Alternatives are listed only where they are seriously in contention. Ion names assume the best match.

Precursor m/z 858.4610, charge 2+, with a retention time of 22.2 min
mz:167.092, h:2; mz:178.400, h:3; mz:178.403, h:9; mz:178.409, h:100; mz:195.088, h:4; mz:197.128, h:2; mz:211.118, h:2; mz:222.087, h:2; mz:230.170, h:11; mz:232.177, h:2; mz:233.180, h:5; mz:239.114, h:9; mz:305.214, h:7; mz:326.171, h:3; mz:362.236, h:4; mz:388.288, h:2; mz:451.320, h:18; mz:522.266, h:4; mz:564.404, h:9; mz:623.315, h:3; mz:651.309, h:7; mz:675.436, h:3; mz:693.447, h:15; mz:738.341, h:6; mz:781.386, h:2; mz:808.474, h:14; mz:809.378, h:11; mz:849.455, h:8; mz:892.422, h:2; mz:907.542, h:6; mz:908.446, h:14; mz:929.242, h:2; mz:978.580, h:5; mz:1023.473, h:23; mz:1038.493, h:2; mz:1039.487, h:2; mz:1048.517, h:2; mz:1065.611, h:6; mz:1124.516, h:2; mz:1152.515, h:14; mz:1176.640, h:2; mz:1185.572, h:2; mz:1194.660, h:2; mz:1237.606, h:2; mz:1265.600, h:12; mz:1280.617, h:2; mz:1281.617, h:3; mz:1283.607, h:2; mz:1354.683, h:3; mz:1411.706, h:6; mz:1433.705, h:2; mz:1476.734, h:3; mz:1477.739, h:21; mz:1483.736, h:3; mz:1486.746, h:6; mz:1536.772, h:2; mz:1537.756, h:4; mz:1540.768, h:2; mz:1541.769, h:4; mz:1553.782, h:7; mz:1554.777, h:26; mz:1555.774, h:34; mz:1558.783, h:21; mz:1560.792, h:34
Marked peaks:
| m/z | ion |
|---|---|
| 451.320 | y1 |
| 564.404 | y2 |
| 693.447 | y3 |
| 808.474 | y4 |
| 907.542 | y5 |
| 978.580 | y6 |
| 1065.611 | y7 |
| 1194.660 | y8 |
| 1354.683 | y9 |
| 362.236 | b1 |
| 522.266 | b2 |
| 651.309 | b3 |
| 738.341 | b4 |
| 809.378 | b5 |
| 908.446 | b6 |
| 1023.473 | b7 |
| 1152.515 | b8 |
| 1265.600 | b9 |
| 675.436 | y3-H2O |
| 1176.640 | y8-H2O |
| 623.315 | a3 |
| 781.386 | a5 |
| 1124.516 | a8 |
| 1237.606 | a9 |
| 849.455 | precursor-H2O++ |
| 305.214 | intact tag |
Peptide call: (tmtpro)-GC(cam)ESAVDELK(tmtpro)
P(correct): 99%
Precursor error: +1.0 ppm; Intensity explained: 37%; Bonds covered: 9 of 9; Source protein: Shootin-1 (SHTN1, A0MZ66); Location: 441-450; Species: Homo sapiens; Neutral mass: 1714.907 Da; Order not fixed by the main ion series: none

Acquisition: Sample origin: Homo sapiens. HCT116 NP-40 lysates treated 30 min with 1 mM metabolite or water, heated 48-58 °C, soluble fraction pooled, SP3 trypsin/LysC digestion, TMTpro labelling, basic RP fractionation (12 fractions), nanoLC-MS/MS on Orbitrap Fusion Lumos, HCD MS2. Experimental condition: strain: HCT116; material: cell lysate; extract: soluble fraction after 48-58 °C heat gradient; multiplexed treatments: water control, O-acetyl-ADP-ribose, ADP-ribose, nicotinamide, NAD, AMP (1 mM each). Protease for the digest: trypsin. How were the spectra acquired? On Orbitrap Fusion Lumos, using HCD.